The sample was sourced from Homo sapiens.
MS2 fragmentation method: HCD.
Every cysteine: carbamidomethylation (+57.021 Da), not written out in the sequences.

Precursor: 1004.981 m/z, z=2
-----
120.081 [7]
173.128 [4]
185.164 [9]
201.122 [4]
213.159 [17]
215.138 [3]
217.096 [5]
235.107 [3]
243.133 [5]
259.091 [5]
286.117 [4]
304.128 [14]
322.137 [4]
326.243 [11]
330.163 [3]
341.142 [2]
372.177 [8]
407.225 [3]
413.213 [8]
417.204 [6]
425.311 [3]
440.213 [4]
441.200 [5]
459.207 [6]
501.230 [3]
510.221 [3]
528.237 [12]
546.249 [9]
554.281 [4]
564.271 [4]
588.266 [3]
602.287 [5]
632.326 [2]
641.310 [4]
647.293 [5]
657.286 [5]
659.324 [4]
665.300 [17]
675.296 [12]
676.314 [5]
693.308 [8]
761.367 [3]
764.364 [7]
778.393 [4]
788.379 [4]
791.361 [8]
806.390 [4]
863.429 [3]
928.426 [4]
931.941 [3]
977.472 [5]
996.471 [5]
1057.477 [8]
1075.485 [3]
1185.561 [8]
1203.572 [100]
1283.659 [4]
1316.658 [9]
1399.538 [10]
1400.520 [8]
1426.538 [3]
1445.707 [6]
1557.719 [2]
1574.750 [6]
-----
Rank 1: FSSIEEIPENVVHDHEK
Conf.: near certain
Modifications: none
Elemental formula: C88H133N23O31
Intensity explained: 70%
Protein match: Carbohydrate sulfotransferase 10 (CHST10, O43529)
Residues: 145-161
Precursor neutral mass: 2007.947 Da
Order not shown by the fragments: F1-S2, P8-E9, H15-E16
Peak assignments: 120.081 F immonium, 173.128 int SI-CO, 201.122 int SI, 215.138 int IE-CO, 217.096 b2-H2O, 235.107 b2, 243.133 int IE, 259.091 int EE, 304.128 b3-H2O, 322.137 b3, 330.163 int SIE, 341.142 int PEN, 372.177 int IEE, 413.213 y3, 440.213 int PENV, 459.207 int SIEE, 510.221 y4-H2O, 528.237 y4, 546.249 b5-H2O, 564.271 b5, 602.287 y10(2+), 647.293 y5-H2O, 665.300 y5, 675.296 b6-H2O, 693.308 b6, 764.364 y6, 778.393 a7, 788.379 b7-H2O, 806.390 b7, 863.429 y7, 931.941 b16(2+), 977.472 y8, 996.471 prec-NH3(2+), 1185.561 y10-H2O, 1203.572 y10, 1316.658 y11, 1445.707 y12, 1557.719 y13-NH3, 1574.750 y13